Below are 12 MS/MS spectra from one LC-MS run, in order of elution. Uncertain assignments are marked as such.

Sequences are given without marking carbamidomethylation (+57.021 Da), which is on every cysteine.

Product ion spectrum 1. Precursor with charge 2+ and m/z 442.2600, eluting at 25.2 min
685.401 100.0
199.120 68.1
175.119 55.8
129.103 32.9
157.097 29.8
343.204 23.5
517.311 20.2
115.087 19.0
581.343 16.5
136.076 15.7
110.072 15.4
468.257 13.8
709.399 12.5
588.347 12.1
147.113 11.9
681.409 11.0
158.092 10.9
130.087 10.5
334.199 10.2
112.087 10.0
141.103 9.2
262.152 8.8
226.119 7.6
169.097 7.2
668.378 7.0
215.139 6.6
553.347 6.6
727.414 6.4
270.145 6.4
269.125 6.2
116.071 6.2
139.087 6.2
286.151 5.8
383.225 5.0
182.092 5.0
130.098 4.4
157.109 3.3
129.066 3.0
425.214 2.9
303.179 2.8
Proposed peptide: [Acetyl]-RPATLQR (high, 99%)
Formula: C37H66N14O11 | Backbone bonds with an ion: 6 of 6 | From protein: TBC1 domain family member 22A (TBC1D22A, Q8WUA7) | Observed mass: 882.505 Da
Assignments:
685.401 100.0 y6
199.120 68.1 b1
175.119 55.8 y1
129.103 32.9 n/a
157.097 29.8 n/a
343.204 23.5 y6(2+)
517.311 20.2 y4
115.087 19.0 n/a
581.343 16.5 b5
136.076 15.7 n/a
110.072 15.4 n/a
468.257 13.8 b4
709.399 12.5 b6
588.347 12.1 y5
147.113 11.9 n/a
681.409 11.0 a6
158.092 10.9 y1-NH3
130.087 10.5 n/a
334.199 10.2 y6-H2O(2+)
112.087 10.0 imm R-NH3
141.103 9.2 int. PA-CO
262.152 8.8 n/a
226.119 7.6 b4-NH3(2+)
169.097 7.2 int. PA
668.378 7.0 y6-NH3
215.139 6.6 int. TL
553.347 6.6 a5
727.414 6.4 n/a
270.145 6.4 int. PAT
269.125 6.2 n/a
116.071 6.2 n/a
139.087 6.2 n/a
286.151 5.8 y2-NH3
383.225 5.0 n/a
182.092 5.0 n/a
130.098 4.4 n/a
157.109 3.3 y1-H2O
129.066 3.0 n/a
425.214 2.9 n/a
303.179 2.8 y2

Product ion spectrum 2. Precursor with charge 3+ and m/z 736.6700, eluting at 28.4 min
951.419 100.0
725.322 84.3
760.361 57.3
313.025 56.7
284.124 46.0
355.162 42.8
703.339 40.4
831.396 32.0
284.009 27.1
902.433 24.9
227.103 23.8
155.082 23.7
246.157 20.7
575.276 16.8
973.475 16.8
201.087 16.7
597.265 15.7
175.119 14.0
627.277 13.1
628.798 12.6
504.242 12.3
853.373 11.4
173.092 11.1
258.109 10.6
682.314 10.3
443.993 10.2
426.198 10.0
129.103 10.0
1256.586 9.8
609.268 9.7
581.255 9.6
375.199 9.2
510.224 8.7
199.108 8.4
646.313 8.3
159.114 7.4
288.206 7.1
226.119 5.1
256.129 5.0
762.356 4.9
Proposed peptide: [Acetyl]-GPGASGEQPEPGEAAAGGAAEEAR (fairly high, 90%)
Formula: C89H138N28O38 | Backbone bonds with an ion: 12 of 23 | From protein: Golgi resident protein GCP60 (ACBD3, Q9H3P7) | Observed mass: 2206.988 Da
Assignments:
951.419 100.0 n/a
725.322 84.3 n/a
760.361 57.3 y8
313.025 56.7 n/a
284.124 46.0 int. EPG
355.162 42.8 int. EQP
703.339 40.4 y7
831.396 32.0 y9
284.009 27.1 n/a
902.433 24.9 y10
227.103 23.8 n/a
155.082 23.7 n/a
246.157 20.7 y2
575.276 16.8 y5
973.475 16.8 y11
201.087 16.7 n/a
597.265 15.7 n/a
175.119 14.0 y1
627.277 13.1 n/a
628.798 12.6 y14(2+)
504.242 12.3 y4
853.373 11.4 n/a
173.092 11.1 n/a
258.109 10.6 int. GEA
682.314 10.3 n/a
443.993 10.2 n/a
426.198 10.0 int. PGEAA
129.103 10.0 n/a
1256.586 9.8 y14
609.268 9.7 n/a
581.255 9.6 int. PEPGEA
375.199 9.2 y3
510.224 8.7 int. PEPGE
199.108 8.4 n/a
646.313 8.3 y6
159.114 7.4 n/a
288.206 7.1 n/a
226.119 5.1 a3
256.129 5.0 n/a
762.356 4.9 n/a

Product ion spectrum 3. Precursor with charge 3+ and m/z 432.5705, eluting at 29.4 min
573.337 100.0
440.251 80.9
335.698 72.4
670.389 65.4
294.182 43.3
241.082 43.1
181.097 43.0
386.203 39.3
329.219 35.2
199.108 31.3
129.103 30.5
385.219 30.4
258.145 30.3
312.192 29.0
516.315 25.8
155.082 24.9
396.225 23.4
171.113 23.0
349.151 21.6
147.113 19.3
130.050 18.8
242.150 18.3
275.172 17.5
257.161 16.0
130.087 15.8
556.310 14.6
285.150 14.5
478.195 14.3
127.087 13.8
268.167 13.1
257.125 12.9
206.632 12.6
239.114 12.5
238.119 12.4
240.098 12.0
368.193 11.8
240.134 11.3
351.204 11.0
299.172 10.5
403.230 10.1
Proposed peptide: PTLQEGPGLQQK (high, 99%)
Formula: C56H94N16O19 | Backbone bonds with an ion: 9 of 11 | From protein: TBC1 domain family member 22A (TBC1D22A, Q8WUA7) | Observed mass: 1294.690 Da
Assignments:
573.337 100.0 y5
440.251 80.9 b4
335.698 72.4 y6(2+)
670.389 65.4 y6
294.182 43.3 b3-H2O
241.082 43.1 n/a
181.097 43.0 b2-H2O
386.203 39.3 y3-NH3
329.219 35.2 n/a
199.108 31.3 b2
129.103 30.5 y1-H2O
385.219 30.4 y3-H2O
258.145 30.3 y2-NH3
312.192 29.0 b3
516.315 25.8 y4
155.082 24.9 int. GP
396.225 23.4 int. PGLQ
171.113 23.0 a2
349.151 21.6 n/a
147.113 19.3 y1
130.050 18.8 n/a
242.150 18.3 int. LQ
275.172 17.5 y2
257.161 16.0 y2-H2O
130.087 15.8 y1-NH3
556.310 14.6 y5-NH3
285.150 14.5 n/a
478.195 14.3 n/a
127.087 13.8 int. GP-CO
268.167 13.1 int. PGL
257.125 12.9 int. QQ
206.632 12.6 n/a
239.114 12.5 n/a
238.119 12.4 n/a
240.098 12.0 n/a
368.193 11.8 n/a
240.134 11.3 n/a
351.204 11.0 n/a
299.172 10.5 int. GLQ
403.230 10.1 y3

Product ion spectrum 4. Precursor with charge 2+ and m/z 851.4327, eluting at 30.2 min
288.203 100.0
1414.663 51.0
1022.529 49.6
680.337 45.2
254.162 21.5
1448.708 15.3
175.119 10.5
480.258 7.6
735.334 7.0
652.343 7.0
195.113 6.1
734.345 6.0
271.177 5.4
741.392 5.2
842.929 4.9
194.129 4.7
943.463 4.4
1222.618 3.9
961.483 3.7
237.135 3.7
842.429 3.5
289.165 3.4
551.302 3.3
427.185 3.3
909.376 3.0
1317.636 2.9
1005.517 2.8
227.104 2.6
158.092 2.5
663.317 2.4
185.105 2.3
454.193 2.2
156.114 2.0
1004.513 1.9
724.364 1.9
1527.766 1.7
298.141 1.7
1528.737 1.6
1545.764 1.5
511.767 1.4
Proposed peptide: PRPEAEPPSPPSGDLR (fairly high, 90%)
Formula: C73H116N22O25 | Backbone bonds with an ion: 6 of 15 | From protein: TBC1 domain family member 22A (TBC1D22A, Q8WUA7) | Observed mass: 1700.851 Da
Assignments:
288.203 100.0 y2
1414.663 51.0 b14
1022.529 49.6 y10
680.337 45.2 b6
254.162 21.5 b2
1448.708 15.3 y14
175.119 10.5 y1
480.258 7.6 b4
735.334 7.0 n/a
652.343 7.0 a6
195.113 6.1 int. PP
734.345 6.0 n/a
271.177 5.4 y2-NH3
741.392 5.2 y7
842.929 4.9 prec-H2O(2+) M+1
194.129 4.7 n/a
943.463 4.4 b9-H2O
1222.618 3.9 y12
961.483 3.7 b9
237.135 3.7 b2-NH3
842.429 3.5 prec-H2O(2+)
289.165 3.4 n/a
551.302 3.3 n/a
427.185 3.3 int. PEAE
909.376 3.0 n/a
1317.636 2.9 n/a
1005.517 2.8 n/a
227.104 2.6 int. PE
158.092 2.5 y1-NH3
663.317 2.4 b6-NH3
185.105 2.3 n/a
454.193 2.2 int. PPSGD
156.114 2.0 n/a
1004.513 1.9 y10-H2O
724.364 1.9 y7-NH3
1527.766 1.7 n/a
298.141 1.7 int. PEA
1528.737 1.6 n/a
1545.764 1.5 n/a
511.767 1.4 y10(2+)

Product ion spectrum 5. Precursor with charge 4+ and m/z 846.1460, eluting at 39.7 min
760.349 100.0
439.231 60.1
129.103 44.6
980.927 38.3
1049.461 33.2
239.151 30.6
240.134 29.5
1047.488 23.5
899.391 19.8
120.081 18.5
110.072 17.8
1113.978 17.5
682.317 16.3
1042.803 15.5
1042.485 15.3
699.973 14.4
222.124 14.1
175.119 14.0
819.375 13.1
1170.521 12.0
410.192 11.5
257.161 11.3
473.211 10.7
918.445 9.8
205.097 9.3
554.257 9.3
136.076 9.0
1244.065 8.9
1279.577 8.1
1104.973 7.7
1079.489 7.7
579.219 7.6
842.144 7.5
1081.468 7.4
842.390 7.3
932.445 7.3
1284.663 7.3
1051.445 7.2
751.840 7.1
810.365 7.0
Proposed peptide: KQKEYFAFIEHYYDSRNDEVHQDTYR (high, 99%)
Formula: C152H213N41O48 | Backbone bonds with an ion: 16 of 25 | From protein: TBC1 domain family member 22A (TBC1D22A, Q8WUA7) | Observed mass: 3380.555 Da
Assignments:
760.349 100.0 y12(2+)
439.231 60.1 y3
129.103 44.6 n/a
980.927 38.3 y15(2+)
1049.461 33.2 y16(2+)
239.151 30.6 b2-H2O
240.134 29.5 b2-NH3
1047.488 23.5 y8
899.391 19.8 y14(2+)
120.081 18.5 imm F
110.072 17.8 imm H
1113.978 17.5 y17(2+)
682.317 16.3 y5
1042.803 15.5 n/a
1042.485 15.3 n/a
699.973 14.4 y16(3+)
222.124 14.1 n/a
175.119 14.0 y1
819.375 13.1 y6
1170.521 12.0 y18(2+)
410.192 11.5 y6(2+)
257.161 11.3 b2
473.211 10.7 int. DSRN
918.445 9.8 y7
205.097 9.3 n/a
554.257 9.3 y4
136.076 9.0 imm Y
1244.065 8.9 y19(2+)
1279.577 8.1 y20(2+)
1104.973 7.7 y17-H2O(2+)
1079.489 7.7 n/a
579.219 7.6 int. HYYD
842.144 7.5 n/a
1081.468 7.4 n/a
842.390 7.3 n/a
932.445 7.3 n/a
1284.663 7.3 b10
1051.445 7.2 n/a
751.840 7.1 y12-NH3(2+)
810.365 7.0 n/a

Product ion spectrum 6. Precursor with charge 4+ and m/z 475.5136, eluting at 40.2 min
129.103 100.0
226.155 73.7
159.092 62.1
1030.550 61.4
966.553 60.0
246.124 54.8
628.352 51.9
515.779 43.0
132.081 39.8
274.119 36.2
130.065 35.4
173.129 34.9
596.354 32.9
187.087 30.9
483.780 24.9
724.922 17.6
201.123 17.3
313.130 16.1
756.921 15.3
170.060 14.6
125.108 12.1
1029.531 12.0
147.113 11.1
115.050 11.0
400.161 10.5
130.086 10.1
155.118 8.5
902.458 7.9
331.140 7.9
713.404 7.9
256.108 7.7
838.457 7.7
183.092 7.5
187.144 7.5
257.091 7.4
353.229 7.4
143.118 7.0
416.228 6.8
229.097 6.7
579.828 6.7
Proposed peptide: LSWSGIPKPVRPM[Oxidation]TWK (high, 99%)
Formula: C89H139N23O21S | Backbone bonds with an ion: 7 of 15 | From protein: TBC1 domain family member 22A (TBC1D22A, Q8WUA7) | Observed mass: 1898.025 Da
Assignments:
129.103 100.0 y1-H2O
226.155 73.7 int. PK
159.092 62.1 imm W
1030.550 61.4 y8
966.553 60.0 y8-CH4SO
246.124 54.8 int. SW-CO
628.352 51.9 y10(2+)
515.779 43.0 y8(2+)
132.081 39.8 n/a
274.119 36.2 int. SW
130.065 35.4 n/a
173.129 34.9 a2
596.354 32.9 y10-CH4SO(2+)
187.087 30.9 n/a
483.780 24.9 y8-CH4SO(2+)
724.922 17.6 y13-CH4SO(2+)
201.123 17.3 b2
313.130 16.1 int. WSG-H2O
756.921 15.3 y13(2+)
170.060 14.6 n/a
125.108 12.1 n/a
1029.531 12.0 n/a
147.113 11.1 y1
115.050 11.0 n/a
400.161 10.5 n/a
130.086 10.1 y1-NH3
155.118 8.5 n/a
902.458 7.9 n/a
331.140 7.9 int. WSG
713.404 7.9 y12(2+)
256.108 7.7 int. SW-H2O
838.457 7.7 n/a
183.092 7.5 n/a
187.144 7.5 n/a
257.091 7.4 n/a
353.229 7.4 int. PVR
143.118 7.0 n/a
416.228 6.8 y3-H2O
229.097 6.7 n/a
579.828 6.7 y9(2+)

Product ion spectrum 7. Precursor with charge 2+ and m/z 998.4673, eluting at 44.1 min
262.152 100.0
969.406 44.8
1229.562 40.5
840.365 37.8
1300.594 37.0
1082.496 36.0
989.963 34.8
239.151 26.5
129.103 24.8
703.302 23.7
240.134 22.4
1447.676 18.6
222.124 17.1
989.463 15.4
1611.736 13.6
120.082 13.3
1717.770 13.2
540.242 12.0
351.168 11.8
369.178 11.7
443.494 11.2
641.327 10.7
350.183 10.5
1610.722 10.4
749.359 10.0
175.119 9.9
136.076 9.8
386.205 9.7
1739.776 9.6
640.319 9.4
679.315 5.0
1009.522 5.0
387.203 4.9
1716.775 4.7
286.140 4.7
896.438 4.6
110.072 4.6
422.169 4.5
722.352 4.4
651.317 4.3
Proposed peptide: QKEYFAFIEHYYDSR (high, 99%)
Formula: C94H126N22O27 | Backbone bonds with an ion: 12 of 14 | From protein: TBC1 domain family member 22A (TBC1D22A, Q8WUA7) | Observed mass: 1994.920 Da
Assignments:
262.152 100.0 y2
969.406 44.8 y7
1229.562 40.5 y9
840.365 37.8 y6
1300.594 37.0 y10
1082.496 36.0 y8
989.963 34.8 prec-NH3(2+)
239.151 26.5 b2-H2O
129.103 24.8 n/a
703.302 23.7 y5
240.134 22.4 b2-NH3
1447.676 18.6 y11
222.124 17.1 n/a
989.463 15.4 prec-H2O(2+)
1611.736 13.6 y12 M+1
120.082 13.3 imm F
1717.770 13.2 b13-NH3
540.242 12.0 y4
351.168 11.8 n/a
369.178 11.7 b3-NH3
443.494 11.2 n/a
641.327 10.7 n/a
350.183 10.5 n/a
1610.722 10.4 y12
749.359 10.0 b6-H2O
175.119 9.9 y1
136.076 9.8 imm Y
386.205 9.7 b3
1739.776 9.6 y13
640.319 9.4 n/a
679.315 5.0 b5-NH3
1009.522 5.0 b8-H2O
387.203 4.9 n/a
1716.775 4.7 b13-H2O
286.140 4.7 n/a
896.438 4.6 b7-H2O
110.072 4.6 imm H
422.169 4.5 n/a
722.352 4.4 n/a
651.317 4.3 n/a

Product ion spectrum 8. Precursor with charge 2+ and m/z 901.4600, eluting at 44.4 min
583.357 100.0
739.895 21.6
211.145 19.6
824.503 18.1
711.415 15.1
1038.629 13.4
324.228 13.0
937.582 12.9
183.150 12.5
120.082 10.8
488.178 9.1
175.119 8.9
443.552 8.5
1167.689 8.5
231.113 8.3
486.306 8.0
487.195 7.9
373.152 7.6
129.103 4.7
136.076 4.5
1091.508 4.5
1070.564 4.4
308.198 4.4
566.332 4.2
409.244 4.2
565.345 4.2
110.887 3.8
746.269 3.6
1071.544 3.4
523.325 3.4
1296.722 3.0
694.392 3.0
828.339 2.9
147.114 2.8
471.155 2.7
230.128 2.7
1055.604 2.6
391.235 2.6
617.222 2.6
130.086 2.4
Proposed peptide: QFNDEETLLQPPLTR selected as M+1 (fairly high, 90%)
Formula: C79H125N21O27 | Backbone bonds with an ion: 9 of 14 | From protein: Syntaxin-17 (STX17, P56962) | Observed mass: 1800.905 Da (M+1 peak)
Assignments:
583.357 100.0 y5
739.895 21.6 n/a
211.145 19.6 int. PL
824.503 18.1 y7
711.415 15.1 y6
1038.629 13.4 y9
324.228 13.0 n/a
937.582 12.9 y8
183.150 12.5 int. PL-CO
120.082 10.8 imm F
488.178 9.1 b4-NH3
175.119 8.9 y1
443.552 8.5 n/a
1167.689 8.5 y10
231.113 8.3 n/a
486.306 8.0 y4
487.195 7.9 b4-H2O
373.152 7.6 b3-NH3
129.103 4.7 n/a
136.076 4.5 n/a
1091.508 4.5 n/a
1070.564 4.4 n/a
308.198 4.4 int. PPL
566.332 4.2 y5-NH3
409.244 4.2 int. PPLT
565.345 4.2 y5-H2O
110.887 3.8 n/a
746.269 3.6 b6-NH3
1071.544 3.4 n/a
523.325 3.4 n/a
1296.722 3.0 y11
694.392 3.0 y6-NH3
828.339 2.9 n/a
147.114 2.8 n/a
471.155 2.7 n/a
230.128 2.7 n/a
1055.604 2.6 n/a
391.235 2.6 n/a
617.222 2.6 b5-NH3
130.086 2.4 n/a

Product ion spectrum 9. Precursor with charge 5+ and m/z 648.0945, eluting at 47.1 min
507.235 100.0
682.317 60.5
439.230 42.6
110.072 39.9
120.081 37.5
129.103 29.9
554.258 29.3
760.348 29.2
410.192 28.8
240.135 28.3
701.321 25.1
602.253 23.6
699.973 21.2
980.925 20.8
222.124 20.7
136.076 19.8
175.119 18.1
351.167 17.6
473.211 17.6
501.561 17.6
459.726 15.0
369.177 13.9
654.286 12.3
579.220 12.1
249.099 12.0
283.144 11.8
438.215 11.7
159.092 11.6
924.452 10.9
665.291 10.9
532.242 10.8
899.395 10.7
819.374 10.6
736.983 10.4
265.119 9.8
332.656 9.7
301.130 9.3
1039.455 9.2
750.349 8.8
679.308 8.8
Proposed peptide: [Gln->pyro-Glu]-QKEYFAFIEHYYDSRNDEVHQDTYR (high, 99%)
Formula: C146H198N38O47 | Backbone bonds with an ion: 15 of 24 | From protein: TBC1 domain family member 22A (TBC1D22A, Q8WUA7) | Observed mass: 3235.436 Da
Assignments:
507.235 100.0 y12(3+)
682.317 60.5 y5
439.230 42.6 y3
110.072 39.9 imm H
120.081 37.5 imm F
129.103 29.9 n/a
554.258 29.3 y4
760.348 29.2 y12(2+)
410.192 28.8 y6(2+)
240.135 28.3 b2
701.321 25.1 n/a
602.253 23.6 n/a
699.973 21.2 y16(3+)
980.925 20.8 y15(2+)
222.124 20.7 b2-H2O
136.076 19.8 imm Y
175.119 18.1 y1
351.167 17.6 b3-H2O
473.211 17.6 int. DSRN
501.561 17.6 n/a
459.726 15.0 y7(2+)
369.177 13.9 b3
654.286 12.3 y15(3+)
579.220 12.1 int. HYYD
249.099 12.0 n/a
283.144 11.8 n/a
438.215 11.7 n/a
159.092 11.6 n/a
924.452 10.9 n/a
665.291 10.9 y5-NH3
532.242 10.8 b4
899.395 10.7 y14(2+)
819.374 10.6 y6
736.983 10.4 n/a
265.119 9.8 int. TY
332.656 9.7 y5-H2O(2+)
301.130 9.3 int. HY
1039.455 9.2 n/a
750.349 8.8 b6
679.308 8.8 b5

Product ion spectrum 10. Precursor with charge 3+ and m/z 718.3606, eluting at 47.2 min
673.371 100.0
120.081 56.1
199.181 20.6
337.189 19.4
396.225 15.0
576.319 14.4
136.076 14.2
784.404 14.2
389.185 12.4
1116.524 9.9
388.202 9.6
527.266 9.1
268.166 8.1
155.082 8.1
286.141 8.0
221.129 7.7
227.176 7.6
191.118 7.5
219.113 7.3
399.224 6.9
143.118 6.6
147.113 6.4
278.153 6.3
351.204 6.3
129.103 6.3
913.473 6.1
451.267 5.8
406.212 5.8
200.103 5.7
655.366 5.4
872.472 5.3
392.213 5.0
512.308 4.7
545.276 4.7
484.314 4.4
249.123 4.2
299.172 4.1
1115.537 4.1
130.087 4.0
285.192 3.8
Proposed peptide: LLDGIQDN[Deamidated]YTFAQPGIQMK (low, 60%) or LLDGIQ[Deamidated]DNYTFAQPGIQMK (very low, 25%) or LLDGIQDNYTFAQPGIQMK selected as M+1 (very low, 15%)
From protein: TBC1 domain family member 22A (TBC1D22A, Q8WUA7) | Observed mass: 2152.060 Da
Assignments, assuming the first:
673.371 100.0 y6
120.081 56.1 imm F
199.181 20.6 a2
337.189 19.4 y6(2+)
396.225 15.0 int. QPGI
576.319 14.4 y5
136.076 14.2 imm Y
784.404 14.2 y7-NH3
389.185 12.4 y3-NH3
1116.524 9.9 b10-H2O
388.202 9.6 y3-H2O
527.266 9.1 int. PGIQM
268.166 8.1 int. PGI
155.082 8.1 int. PG
286.141 8.0 int. LDG
221.129 7.7 int. TF-CO
227.176 7.6 b2
191.118 7.5 int. FA-CO
219.113 7.3 int. FA
399.224 6.9 b4
143.118 6.6 n/a
147.113 6.4 y1
278.153 6.3 y2
351.204 6.3 n/a
129.103 6.3 y1-H2O
913.473 6.1 n/a
451.267 5.8 n/a
406.212 5.8 y3
200.103 5.7 int. AQ
655.366 5.4 n/a
872.472 5.3 y8
392.213 5.0 n/a
512.308 4.7 b5
545.276 4.7 n/a
484.314 4.4 a5
249.123 4.2 int. TF
299.172 4.1 int. GIQ
1115.537 4.1 n/a
130.087 4.0 y1-NH3
285.192 3.8 n/a

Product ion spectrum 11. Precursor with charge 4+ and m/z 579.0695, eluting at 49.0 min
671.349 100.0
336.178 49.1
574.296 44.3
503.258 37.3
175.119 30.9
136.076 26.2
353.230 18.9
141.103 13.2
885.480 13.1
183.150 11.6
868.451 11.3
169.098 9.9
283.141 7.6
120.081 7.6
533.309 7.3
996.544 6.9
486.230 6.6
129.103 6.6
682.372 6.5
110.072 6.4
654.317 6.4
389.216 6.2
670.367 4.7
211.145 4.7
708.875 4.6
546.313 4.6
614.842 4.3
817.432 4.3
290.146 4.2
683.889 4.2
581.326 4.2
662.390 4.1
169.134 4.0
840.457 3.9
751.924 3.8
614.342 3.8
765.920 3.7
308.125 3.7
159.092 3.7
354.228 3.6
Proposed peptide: PVRPMTWKLLSGYLPANVDR (high, 99%)
Formula: C106H169N29O27S | Backbone bonds with an ion: 12 of 19 | From protein: TBC1 domain family member 22A (TBC1D22A, Q8WUA7) | Observed mass: 2312.249 Da
Assignments:
671.349 100.0 y6
336.178 49.1 y6(2+)
574.296 44.3 y5
503.258 37.3 y4
175.119 30.9 y1
136.076 26.2 imm Y
353.230 18.9 b3
141.103 13.2 int. PA-CO
885.480 13.1 n/a
183.150 11.6 int. LP-CO
868.451 11.3 b7
169.098 9.9 int. PA
283.141 7.6 int. PAN
120.081 7.6 n/a
533.309 7.3 n/a
996.544 6.9 b8
486.230 6.6 y4-NH3
129.103 6.6 n/a
682.372 6.5 b6
110.072 6.4 n/a
654.317 6.4 y6-NH3
389.216 6.2 y3
670.367 4.7 n/a
211.145 4.7 int. LP
708.875 4.6 n/a
546.313 4.6 b9-H2O(2+)
614.842 4.3 n/a
817.432 4.3 n/a
290.146 4.2 y2
683.889 4.2 b12(2+)
581.326 4.2 b5
662.390 4.1 n/a
169.134 4.0 a2
840.457 3.9 a7
751.924 3.8 n/a
614.342 3.8 n/a
765.920 3.7 n/a
308.125 3.7 int. SGY
159.092 3.7 imm W
354.228 3.6 n/a

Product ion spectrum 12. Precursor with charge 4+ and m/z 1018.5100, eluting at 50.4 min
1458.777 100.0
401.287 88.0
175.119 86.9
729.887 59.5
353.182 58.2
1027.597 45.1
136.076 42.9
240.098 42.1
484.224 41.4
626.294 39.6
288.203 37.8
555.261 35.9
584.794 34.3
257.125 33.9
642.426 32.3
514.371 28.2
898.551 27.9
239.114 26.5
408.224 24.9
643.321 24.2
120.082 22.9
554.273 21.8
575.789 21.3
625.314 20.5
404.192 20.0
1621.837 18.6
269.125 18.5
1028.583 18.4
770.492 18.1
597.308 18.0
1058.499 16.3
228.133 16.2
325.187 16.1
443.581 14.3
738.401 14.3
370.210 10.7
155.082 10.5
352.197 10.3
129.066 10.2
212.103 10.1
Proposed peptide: QQIMAALNSQTAVQFQQYAAQQYPGNYEQQQILIR selected as M+1 (low, 40%) or QQIMAALN[Deamidated]SQTAVQFQQYAAQQYPGNYEQQQILIR (very low, 10%) or QQIMAALNSQ[Deamidated]TAVQFQQYAAQQYPGNYEQQQILIR (very low, 5%) or QQIMAALNSQTAVQ[Deamidated]FQQYAAQQYPGNYEQQQILIR (very low, 5%)
Observed mass: 4070.011 Da (M+1 peak)
Assignments, assuming the first:
1458.777 100.0 y12
401.287 88.0 y3
175.119 86.9 y1
729.887 59.5 y12(2+)
353.182 58.2 b3-NH3
1027.597 45.1 y8
136.076 42.9 imm Y
240.098 42.1 b2-NH3
484.224 41.4 b4-NH3
626.294 39.6 b6-NH3
288.203 37.8 y2
555.261 35.9 b5-NH3
584.794 34.3 n/a
257.125 33.9 b2
642.426 32.3 y5
514.371 28.2 y4
898.551 27.9 y7
239.114 26.5 b2-H2O
408.224 24.9 n/a
643.321 24.2 b6
120.082 22.9 imm F
554.273 21.8 b5-H2O
575.789 21.3 n/a
625.314 20.5 b6-H2O
404.192 20.0 int. QFQ
1621.837 18.6 y13
269.125 18.5 int. PGN
1028.583 18.4 n/a
770.492 18.1 y6
597.308 18.0 n/a
1058.499 16.3 n/a
228.133 16.2 int. LN
325.187 16.1 n/a
443.581 14.3 n/a
738.401 14.3 b7-H2O
370.210 10.7 b3
155.082 10.5 int. PG
352.197 10.3 b3-H2O
129.066 10.2 n/a
212.103 10.1 n/a

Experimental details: The sample analysed here came from Homo sapiens. The digestion used trypsin. Fragment ions were generated by HCD.